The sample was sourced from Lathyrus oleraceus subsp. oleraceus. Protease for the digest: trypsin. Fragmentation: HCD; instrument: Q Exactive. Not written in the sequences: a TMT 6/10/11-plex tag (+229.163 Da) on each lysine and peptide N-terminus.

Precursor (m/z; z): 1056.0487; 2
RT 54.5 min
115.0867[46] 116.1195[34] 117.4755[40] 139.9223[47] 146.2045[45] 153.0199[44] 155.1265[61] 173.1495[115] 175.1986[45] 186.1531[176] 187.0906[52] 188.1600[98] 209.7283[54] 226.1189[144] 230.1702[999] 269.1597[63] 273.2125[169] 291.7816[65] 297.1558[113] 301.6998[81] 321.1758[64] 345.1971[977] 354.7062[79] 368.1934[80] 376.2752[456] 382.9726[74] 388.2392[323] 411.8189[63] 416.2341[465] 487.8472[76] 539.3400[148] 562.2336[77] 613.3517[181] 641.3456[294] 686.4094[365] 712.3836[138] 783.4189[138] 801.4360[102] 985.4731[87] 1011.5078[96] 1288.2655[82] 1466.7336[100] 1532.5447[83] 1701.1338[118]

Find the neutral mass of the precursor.
2110.083 Da, which is the difference m/z − 1.00728 multiplied by 2.

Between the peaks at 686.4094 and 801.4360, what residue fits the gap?
A gap of 115.0266 fits aspartate (D), residue mass 115.0269.

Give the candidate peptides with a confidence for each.
DAPQAANNLGEDFYK [firm]

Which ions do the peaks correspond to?
226.1189 = int PQ, 230.1702 = tag ion, 297.1558 = int APQ, 345.1971 = b1, 368.1934 = int APQA, 376.2752 = y1, 388.2392 = a2, 416.2341 = b2, 539.3400 = y2, 613.3517 = a4, 641.3456 = b4, 686.4094 = y3, 712.3836 = b5, 783.4189 = b6, 801.4360 = y4, 1011.5078 = b8

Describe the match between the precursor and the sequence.
Computed m/z 1056.0441, giving +4.3 ppm error.

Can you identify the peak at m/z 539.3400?
m/z 539.3400 is due to y2, that is, the last 2 residues (YK), charge 1+.